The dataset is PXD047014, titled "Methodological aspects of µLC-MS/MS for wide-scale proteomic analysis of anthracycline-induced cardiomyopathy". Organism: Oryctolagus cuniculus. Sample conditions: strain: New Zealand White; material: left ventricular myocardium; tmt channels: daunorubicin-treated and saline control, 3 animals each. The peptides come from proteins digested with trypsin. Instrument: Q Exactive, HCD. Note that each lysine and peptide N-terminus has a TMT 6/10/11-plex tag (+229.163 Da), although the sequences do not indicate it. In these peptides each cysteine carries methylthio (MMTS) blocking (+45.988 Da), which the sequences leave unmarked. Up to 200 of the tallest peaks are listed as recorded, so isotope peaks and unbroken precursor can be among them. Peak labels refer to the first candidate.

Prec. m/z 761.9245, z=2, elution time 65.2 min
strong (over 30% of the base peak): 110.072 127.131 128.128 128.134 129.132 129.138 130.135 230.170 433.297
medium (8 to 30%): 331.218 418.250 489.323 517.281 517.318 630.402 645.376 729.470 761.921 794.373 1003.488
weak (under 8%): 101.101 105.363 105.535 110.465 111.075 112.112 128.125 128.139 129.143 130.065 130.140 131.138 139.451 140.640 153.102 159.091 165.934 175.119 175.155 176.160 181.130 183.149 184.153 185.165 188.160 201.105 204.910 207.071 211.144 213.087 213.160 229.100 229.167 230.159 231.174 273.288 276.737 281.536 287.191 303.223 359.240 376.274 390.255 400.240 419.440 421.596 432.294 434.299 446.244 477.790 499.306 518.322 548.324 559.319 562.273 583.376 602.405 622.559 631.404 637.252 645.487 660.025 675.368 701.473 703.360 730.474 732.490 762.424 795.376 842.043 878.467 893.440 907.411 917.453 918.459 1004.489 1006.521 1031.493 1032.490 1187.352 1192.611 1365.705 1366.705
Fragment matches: y1 = 376.274, y2 = 433.297, y3 = 548.324, y4 = 645.376, y5 = 794.373, y6 = 893.440, y7 = 1006.521, b1 = 331.218, b2 = 418.250, b3 = 517.318, b4 = 630.402, b5 = 729.470, b6 = 878.467, b2-H2O = 400.240, b3-H2O = 499.306, a1 = 303.223, a2 = 390.255, a3 = 489.323, a4 = 602.405, a5 = 701.473, prec 2+ = 761.921, internal VL-CO = 185.165, internal PD = 213.087, internal VL = 213.160, tag ion = 230.170, reporter = 127.131, reporter = 128.125, reporter = 128.128, reporter = 128.134, reporter = 128.139, reporter = 129.132, reporter = 129.138, reporter = 129.143, reporter = 130.135, reporter = 130.140, reporter = 131.138, tag ion M+1 = 231.174, y2 M+1 = 434.299, b3 M+1 = 518.322, b4 M+1 = 631.404, b5 M+1 = 730.474, prec 2+ M+1 = 762.424, y5 M+1 = 795.376
Match: TSVLVCPDGK
Confidence in the match: very high, 99%
Mods: only the fixed ones; Elemental formula: C60[13C]8H117N13[15N]2O19S2; Share of listed intensity explained: 78%; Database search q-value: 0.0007; Source protein: Isocitrate dehydrogenase [NADP] (IDH2, A0A5F9DQ55); Protein positions: 349-358; Peptide ends: one end was not made by the enzyme; Order taken from the database: none